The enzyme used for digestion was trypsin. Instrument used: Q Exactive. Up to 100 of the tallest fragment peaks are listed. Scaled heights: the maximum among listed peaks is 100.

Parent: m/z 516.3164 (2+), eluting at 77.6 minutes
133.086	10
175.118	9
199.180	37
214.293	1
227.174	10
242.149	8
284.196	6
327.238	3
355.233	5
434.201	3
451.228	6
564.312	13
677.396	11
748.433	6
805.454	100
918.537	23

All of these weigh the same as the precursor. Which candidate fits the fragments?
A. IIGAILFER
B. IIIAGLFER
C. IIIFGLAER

A: IIGAILFER. b and y ions matched to peaks: 10 for A, 6 for B and 4 for C.

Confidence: 99%
Fragment assignments: y1+ = 175.12 | a2+ = 199.18 | b2+ = 227.17 | int IGA = 242.15 | b3+ = 284.20 | a4+ = 327.24 | b4+ = 355.23 | y3-NH3+ = 434.20 | y3+ = 451.23 | y4+ = 564.31 | y5+ = 677.40 | y6+ = 748.43 | y7+ = 805.45 | y8+ = 918.54